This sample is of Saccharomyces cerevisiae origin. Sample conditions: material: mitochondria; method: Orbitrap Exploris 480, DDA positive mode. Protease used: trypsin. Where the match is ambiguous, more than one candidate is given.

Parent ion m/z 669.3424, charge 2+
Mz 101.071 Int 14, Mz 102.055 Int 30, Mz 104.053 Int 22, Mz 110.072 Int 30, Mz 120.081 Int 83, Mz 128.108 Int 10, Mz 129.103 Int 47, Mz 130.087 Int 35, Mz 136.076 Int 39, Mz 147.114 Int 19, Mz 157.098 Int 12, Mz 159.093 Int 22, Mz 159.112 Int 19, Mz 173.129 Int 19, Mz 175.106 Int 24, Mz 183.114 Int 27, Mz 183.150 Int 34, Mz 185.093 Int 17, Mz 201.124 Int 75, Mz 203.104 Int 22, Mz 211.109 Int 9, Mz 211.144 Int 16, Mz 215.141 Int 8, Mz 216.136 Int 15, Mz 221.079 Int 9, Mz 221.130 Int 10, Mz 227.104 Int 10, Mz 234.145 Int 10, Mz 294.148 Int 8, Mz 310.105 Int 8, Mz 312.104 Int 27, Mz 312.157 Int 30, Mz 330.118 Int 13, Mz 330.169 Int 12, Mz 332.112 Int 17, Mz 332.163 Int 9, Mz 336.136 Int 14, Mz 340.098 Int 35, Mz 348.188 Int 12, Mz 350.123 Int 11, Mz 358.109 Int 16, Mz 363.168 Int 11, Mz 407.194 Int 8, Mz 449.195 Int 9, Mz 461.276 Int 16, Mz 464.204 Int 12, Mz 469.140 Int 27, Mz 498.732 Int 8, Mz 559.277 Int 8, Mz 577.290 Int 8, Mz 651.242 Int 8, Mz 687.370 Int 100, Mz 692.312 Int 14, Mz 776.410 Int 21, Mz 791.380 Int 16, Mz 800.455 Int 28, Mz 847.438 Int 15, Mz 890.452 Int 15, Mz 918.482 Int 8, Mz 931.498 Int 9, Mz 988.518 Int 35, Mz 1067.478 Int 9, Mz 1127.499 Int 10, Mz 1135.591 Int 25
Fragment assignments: y1 (147.114); y2 (234.145); y3 (348.188); y4 (461.276); y6 (687.370); y7 (800.455); y8 (931.498); y9 (988.518); y10 (1135.591); b2 (203.104); b4 (407.194); y1-H2O (129.103); y1-NH3 (130.087); y2-H2O (216.136); b2-H2O (185.093); b3-H2O (332.163); a2 (175.106); imm E (102.055); imm M (104.053); imm F (120.081)
Putative peptide: TTFGMLPELNSK - 99%
Modified residues: none | Monoisotopic mass: 1336.6697 Da | Precursor mass error: +0.4 ppm | Bonds covered: 9 of 11 | Organism: Saccharomyces cerevisiae | Measured neutral mass: 1336.670 Da